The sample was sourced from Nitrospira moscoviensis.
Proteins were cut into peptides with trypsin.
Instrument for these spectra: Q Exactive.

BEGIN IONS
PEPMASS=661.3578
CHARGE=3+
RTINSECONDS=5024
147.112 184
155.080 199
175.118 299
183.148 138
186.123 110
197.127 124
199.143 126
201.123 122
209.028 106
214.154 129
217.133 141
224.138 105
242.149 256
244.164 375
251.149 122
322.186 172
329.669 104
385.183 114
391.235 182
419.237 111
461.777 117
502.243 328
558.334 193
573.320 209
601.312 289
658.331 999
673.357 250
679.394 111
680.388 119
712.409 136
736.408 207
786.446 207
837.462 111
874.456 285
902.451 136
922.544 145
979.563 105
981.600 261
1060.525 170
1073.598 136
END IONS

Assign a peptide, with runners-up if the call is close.
RDVMVGPFTGPLAHLFPK (almost certain, 99%)

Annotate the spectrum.
147.112 y_1 | 155.080 internal GP | 244.164 y_2 | 251.149 internal HL | 322.186 internal LAH | 329.669 b_6^2 | 391.235 y_3 | 419.237 internal PLAH | 461.777 y_8^2 | 502.243 b_4 | 601.312 b_5 | 658.331 b_6 | 679.394 internal PLAHLF | 712.409 y_6 | 874.456 a_8 | 902.451 b_8 | 922.544 y_8 | 979.563 y_9 | 1060.525 b_10

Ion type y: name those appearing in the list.
y1, y2, y3, y6, y8 and y9.

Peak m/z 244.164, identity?
The signal at m/z 244.164 is annotated y_2: the last 2 residues (PK), charge 1+.

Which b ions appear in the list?
b4, b5, b6, b8 and b10.